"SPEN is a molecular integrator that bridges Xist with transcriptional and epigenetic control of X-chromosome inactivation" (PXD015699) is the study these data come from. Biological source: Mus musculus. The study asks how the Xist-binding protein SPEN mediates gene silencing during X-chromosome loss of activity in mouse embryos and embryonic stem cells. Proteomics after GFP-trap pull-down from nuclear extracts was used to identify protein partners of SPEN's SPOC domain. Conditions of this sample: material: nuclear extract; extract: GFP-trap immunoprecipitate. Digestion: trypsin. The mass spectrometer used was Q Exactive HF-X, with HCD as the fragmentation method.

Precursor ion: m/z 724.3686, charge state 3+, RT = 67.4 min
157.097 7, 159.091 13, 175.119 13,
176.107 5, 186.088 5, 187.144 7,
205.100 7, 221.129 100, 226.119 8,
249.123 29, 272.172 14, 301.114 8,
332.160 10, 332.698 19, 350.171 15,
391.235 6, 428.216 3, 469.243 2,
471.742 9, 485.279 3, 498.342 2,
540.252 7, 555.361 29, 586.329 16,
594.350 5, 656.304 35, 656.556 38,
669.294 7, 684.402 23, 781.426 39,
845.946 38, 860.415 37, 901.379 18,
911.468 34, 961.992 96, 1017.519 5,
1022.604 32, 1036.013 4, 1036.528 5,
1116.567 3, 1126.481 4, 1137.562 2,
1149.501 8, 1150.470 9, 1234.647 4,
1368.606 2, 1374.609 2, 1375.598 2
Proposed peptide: TFTMEGGPRGDPQLEGLIPR
Assignment confidence: secure, 99%
Modified residues: none | Chemical formula: C94H151N27O30S | Calculated monoisotopic mass: 2170.0841 Da | Precursor error: -0.1 ppm | Matched intensity: 63% | Backbone bonds with an ion: 11 of 19 | Source protein: Kinesin-like protein KIFC1 (Kifc1, Q9QWT9) | Protein's organism: Mus musculus | Precursor neutral mass: 2170.084 Da | Order not fixed by the main ion series: T1-F2, G6-D11, P12-Q13
Assignments: 221.13 -> a2 | 961.99 -> y18^2+ | 781.43 -> y15^2+ | 845.95 -> y16^2+ | 911.47 -> y17^2+ | 1022.60 -> y9 | 249.12 -> b2 | 555.36 -> y5 | 684.40 -> y6 | 350.17 -> b3 | 272.17 -> y2 | 175.12 -> y1 | 332.16 -> b3-18 | 226.12 -> internal-PQ | 1149.50 -> b11 | 428.22 -> internal-QLEG | 498.34 -> y4 | 1374.61 -> b13